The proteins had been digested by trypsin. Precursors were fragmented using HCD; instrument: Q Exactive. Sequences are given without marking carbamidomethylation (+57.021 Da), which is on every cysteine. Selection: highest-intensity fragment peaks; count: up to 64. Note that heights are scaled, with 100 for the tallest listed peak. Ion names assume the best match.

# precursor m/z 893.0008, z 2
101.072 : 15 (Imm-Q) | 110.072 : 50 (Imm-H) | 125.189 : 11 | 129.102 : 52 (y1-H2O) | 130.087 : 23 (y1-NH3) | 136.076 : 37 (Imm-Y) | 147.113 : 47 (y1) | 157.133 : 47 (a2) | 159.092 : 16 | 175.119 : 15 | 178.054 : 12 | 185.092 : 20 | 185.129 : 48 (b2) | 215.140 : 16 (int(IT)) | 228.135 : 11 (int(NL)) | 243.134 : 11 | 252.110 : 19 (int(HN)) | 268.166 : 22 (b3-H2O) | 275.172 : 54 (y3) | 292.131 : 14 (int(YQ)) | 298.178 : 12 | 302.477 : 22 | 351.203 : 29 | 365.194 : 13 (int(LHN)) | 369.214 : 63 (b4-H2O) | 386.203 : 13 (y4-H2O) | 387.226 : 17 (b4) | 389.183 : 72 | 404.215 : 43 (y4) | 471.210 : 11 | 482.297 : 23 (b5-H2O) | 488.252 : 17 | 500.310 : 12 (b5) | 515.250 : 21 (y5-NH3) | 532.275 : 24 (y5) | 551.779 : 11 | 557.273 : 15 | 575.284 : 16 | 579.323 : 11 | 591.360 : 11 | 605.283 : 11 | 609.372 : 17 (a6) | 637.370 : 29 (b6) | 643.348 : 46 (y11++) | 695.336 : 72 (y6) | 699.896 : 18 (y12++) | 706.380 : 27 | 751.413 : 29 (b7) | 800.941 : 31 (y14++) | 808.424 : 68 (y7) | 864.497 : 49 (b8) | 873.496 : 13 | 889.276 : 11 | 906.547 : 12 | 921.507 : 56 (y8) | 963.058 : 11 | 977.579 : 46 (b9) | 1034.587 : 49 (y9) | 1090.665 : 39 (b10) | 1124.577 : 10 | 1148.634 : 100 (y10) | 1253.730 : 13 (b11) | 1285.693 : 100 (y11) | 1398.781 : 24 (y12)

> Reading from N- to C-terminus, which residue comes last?
Residue: lysine (K).

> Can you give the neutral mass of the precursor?
A neutral mass of 1783.987 Da follows from (m/z − 1.00728) × 2.

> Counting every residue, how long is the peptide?
16 residues long.

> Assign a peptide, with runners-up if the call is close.
AITTLHNLLLYQEGAK, 99%

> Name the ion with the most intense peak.
m/z 1285.693 is assigned as y11, that is, the last 11 residues (HNLLLYQEGAK), charge 1+.

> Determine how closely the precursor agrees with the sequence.
Taking 892.9989 as the calculated m/z, the error equals +2.1 ppm.